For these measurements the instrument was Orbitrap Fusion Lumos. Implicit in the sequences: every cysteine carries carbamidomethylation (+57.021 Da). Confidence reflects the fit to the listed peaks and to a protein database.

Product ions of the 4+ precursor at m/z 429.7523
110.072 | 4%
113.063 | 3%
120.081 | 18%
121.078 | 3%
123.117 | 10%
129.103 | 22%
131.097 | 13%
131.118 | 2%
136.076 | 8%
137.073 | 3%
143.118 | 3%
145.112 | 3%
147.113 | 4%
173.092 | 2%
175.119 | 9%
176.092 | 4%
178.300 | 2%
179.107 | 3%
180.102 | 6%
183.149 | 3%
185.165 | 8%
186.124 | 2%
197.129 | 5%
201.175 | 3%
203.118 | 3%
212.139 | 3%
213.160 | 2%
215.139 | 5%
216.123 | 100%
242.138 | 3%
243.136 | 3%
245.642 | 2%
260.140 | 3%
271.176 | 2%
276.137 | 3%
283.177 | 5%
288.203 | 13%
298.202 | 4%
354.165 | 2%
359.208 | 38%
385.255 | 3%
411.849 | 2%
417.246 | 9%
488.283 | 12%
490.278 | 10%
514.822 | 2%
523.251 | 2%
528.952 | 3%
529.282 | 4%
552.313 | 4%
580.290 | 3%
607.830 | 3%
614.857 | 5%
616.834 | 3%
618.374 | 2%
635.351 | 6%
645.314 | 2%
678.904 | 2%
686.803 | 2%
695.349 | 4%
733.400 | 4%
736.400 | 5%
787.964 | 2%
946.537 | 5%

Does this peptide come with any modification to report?
Yes, namely oxidation on M3.

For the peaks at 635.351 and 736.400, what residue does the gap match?
Between the peaks lies a gap of 101.049, matching threonine (T), for which the residue mass is 101.048.

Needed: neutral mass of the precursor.
1714.980 Da. Working: subtract the proton mass 1.00728 from the m/z, then multiply by 4.

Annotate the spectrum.
120.081 -> F immonium; 288.203 -> y2; 417.246 -> y3; 175.119 -> y1; 185.165 -> a2; 635.351 -> y5; 946.537 -> y8; 736.400 -> y6; 283.177 -> int. KPG; 614.857 -> b11(2+); 678.904 -> y12(2+); 213.160 -> b2; 271.176 -> y2-NH3

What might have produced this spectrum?
VLM(+15.99)KPGKPLTFAEIR, probability 99%

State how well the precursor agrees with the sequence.
Theoretical m/z 429.7524; mass error -0.2 ppm.

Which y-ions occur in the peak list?
y1, y2, y3, y5, y6, y8 and y12.

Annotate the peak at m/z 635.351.
m/z 635.351: y5, the last 5 residues (FAEIR), charge 1+.